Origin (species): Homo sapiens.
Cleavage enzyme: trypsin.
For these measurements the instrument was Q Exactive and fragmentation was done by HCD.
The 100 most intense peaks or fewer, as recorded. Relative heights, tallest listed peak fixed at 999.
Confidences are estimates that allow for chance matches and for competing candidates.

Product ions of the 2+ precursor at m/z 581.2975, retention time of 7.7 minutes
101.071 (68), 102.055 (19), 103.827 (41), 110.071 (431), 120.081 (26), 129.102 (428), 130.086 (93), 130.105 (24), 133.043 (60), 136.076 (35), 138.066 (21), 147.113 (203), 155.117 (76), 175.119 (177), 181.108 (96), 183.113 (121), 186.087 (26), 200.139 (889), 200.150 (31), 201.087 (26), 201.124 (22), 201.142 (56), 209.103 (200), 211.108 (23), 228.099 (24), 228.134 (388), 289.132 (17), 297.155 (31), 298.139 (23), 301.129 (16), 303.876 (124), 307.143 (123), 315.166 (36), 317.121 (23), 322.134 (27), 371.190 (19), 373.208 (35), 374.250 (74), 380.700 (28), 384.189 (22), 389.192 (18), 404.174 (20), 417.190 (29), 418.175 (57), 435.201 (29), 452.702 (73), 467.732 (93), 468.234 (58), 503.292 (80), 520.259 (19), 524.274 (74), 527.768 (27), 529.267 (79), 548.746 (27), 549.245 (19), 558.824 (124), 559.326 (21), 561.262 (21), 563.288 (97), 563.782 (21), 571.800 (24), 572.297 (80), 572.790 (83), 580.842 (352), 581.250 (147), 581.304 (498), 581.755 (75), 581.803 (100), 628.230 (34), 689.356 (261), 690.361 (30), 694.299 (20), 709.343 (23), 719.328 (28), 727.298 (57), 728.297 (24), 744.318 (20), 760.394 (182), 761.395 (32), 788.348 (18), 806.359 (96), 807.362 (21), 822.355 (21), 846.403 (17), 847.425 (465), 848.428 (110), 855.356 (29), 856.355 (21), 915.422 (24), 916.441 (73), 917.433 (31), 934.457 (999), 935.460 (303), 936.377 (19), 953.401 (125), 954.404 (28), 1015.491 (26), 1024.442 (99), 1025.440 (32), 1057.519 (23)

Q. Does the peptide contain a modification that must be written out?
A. No, none.

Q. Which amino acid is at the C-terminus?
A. K (lysine).

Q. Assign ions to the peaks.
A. 102.055 is Imm-E; 129.102 is y1-H2O; 130.086 is y1-NH3; 130.105 is y1-H2O isotope; 147.113 is y1; 183.113 is internal LS-H2O; 200.139 is a2; 201.087 is internal EA; 201.124 is internal LS; 211.108 is b2-NH3; 228.134 is b2; 297.155 is b3-H2O; 298.139 is b3-NH3; 315.166 is b3; 374.250 is y3; 380.700 is y7++; 384.189 is b4-H2O; 467.732 is y9++; 468.234 is y9++ isotope; 503.292 is y4; 524.274 is y10++; 689.356 is y6; 690.361 is y6 isotope; 760.394 is y7; 761.395 is y7 isotope; 788.348 is b8; 847.425 is y8; 848.428 is y8 isotope; 916.441 is y9-H2O; 917.433 is y9-NH3; 934.457 is y9; 935.460 is y9 isotope

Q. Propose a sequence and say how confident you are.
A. NLSSAGEEARK [confident, 99%]

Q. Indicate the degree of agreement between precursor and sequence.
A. Theoretical m/z 581.2966; mass error +1.6 ppm.

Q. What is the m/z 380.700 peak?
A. Peak at m/z 380.700, assigned y7++: the last 7 residues (AGEEARK), charge 2+.

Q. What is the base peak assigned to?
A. m/z 934.457 represents y9, namely the last 9 residues (SSAGEEARK), charge 1+.

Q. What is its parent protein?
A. Plakophilin-4 (PKP4, Q99569), residues 699 to 709.